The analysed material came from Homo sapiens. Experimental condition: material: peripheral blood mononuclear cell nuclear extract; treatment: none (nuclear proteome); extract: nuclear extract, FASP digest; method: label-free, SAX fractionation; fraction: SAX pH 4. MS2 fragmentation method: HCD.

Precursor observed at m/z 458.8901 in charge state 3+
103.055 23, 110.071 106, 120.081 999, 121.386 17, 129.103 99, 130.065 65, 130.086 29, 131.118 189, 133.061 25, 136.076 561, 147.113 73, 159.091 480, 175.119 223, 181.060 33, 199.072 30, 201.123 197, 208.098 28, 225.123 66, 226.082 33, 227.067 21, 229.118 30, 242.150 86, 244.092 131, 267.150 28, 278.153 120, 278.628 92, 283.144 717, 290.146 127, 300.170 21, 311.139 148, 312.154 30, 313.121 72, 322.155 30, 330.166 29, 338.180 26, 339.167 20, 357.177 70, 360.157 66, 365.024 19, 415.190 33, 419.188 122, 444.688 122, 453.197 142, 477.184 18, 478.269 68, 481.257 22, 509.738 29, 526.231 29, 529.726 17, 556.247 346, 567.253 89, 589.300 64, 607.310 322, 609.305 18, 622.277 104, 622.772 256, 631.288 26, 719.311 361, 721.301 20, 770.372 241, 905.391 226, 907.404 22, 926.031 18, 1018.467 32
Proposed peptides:
  IQDIWYHEDR (0.90)
Modifications: none; Monoisotopic mass: 1373.6364 Da; Mass error: +8.8 ppm; Matched intensity: 52%; Bond coverage: 9 of 9; Protein match: Small ribosomal subunit protein mS23 (MRPS23, Q9Y3D9); Position in protein: 60-69; Organism: Homo sapiens; Neutral mass: 1373.648 Da; Order taken from the database: none
Assignments: {"imm H": 110.071, "imm Y": 136.076, "imm W": 159.091, "y1": 175.119, "DI-CO internal": 201.123, "b2-NH3": 225.123, "DI internal": 229.118, "b2": 242.150, "QD internal": 244.092, "y4²⁺": 278.628, "y2": 290.146, "IW internal": 300.170, "b3-H2O": 339.167, "b3": 357.177, "y5²⁺": 360.157, "y3": 419.188, "y6-NH3²⁺": 444.688, "y6²⁺": 453.197, "y7²⁺": 509.738, "y4": 556.247, "y8²⁺": 567.253, "y9-H2O²⁺": 622.277, "y9-NH3²⁺": 622.772, "y9²⁺": 631.288, "y5": 719.311, "y6": 905.391, "y7": 1018.467}